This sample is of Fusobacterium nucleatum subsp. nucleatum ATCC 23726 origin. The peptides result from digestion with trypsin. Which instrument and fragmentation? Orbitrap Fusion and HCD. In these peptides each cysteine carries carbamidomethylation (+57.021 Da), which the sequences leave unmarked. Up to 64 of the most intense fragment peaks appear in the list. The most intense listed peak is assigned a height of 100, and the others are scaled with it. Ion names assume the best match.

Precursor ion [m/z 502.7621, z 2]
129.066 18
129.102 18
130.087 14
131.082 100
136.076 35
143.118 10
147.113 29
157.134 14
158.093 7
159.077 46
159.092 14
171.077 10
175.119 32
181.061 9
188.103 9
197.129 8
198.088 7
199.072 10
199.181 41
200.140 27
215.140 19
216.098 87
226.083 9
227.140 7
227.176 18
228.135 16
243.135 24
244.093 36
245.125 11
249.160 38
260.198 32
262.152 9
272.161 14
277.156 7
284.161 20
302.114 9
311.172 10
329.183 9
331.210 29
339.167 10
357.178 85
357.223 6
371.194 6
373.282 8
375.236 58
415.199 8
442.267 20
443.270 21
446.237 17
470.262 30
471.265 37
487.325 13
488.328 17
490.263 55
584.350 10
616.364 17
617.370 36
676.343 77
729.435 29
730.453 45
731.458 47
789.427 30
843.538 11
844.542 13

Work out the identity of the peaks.
- 175.119: y1+ +R
- 262.152: y2+ +S
- 375.236: y3+ +L
- 490.263: y4+ +D
- 676.343: y5+ +W
- 789.427: y6+ +I
- 216.098: b2+ +TN
- 329.183: b3+ +I
- 158.093: y1-NH3+
- 245.125: y2-NH3+
- 357.223: y3-H2O+
- 198.088: b2-H2O+
- 199.072: b2-NH3+
- 311.172: b3-H2O+
- 188.103: a2+
- 415.199: internal IWD
- 159.092: imm(W)

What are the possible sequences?
TNIWDLSR
Confidence: almost certain

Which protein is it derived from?
NH(3)-dependent NAD(+) synthetase (nadE, Q8REA7), residues 166 to 173.

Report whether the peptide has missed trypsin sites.
No site was missed.

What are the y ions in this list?
y1, y2, y3, y4, y5 and y6.

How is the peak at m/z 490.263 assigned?
The identity of the m/z 490.263 peak is y4+: the last 4 residues (DLSR), charge 1+.